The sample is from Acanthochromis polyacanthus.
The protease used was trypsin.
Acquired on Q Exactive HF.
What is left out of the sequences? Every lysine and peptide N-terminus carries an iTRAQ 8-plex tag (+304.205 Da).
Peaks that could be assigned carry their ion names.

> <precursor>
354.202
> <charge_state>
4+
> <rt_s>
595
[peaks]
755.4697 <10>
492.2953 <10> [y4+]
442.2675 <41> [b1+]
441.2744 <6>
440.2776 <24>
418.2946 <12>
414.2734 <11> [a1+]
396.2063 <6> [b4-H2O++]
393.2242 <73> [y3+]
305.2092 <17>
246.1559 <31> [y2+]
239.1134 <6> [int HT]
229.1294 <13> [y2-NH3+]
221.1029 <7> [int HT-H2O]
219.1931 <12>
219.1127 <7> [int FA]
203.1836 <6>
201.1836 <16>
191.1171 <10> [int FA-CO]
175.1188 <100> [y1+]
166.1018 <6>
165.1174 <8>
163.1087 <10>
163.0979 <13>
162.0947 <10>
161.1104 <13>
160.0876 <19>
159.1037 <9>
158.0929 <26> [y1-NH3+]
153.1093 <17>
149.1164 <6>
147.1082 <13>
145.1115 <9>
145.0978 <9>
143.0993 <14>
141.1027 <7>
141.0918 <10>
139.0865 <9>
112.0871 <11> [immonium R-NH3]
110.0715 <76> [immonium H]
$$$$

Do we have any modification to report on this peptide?
Modifications to report: none.

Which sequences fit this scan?
1. HHTEIVFAR - confident

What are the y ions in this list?
y1, y2, y3 and y4.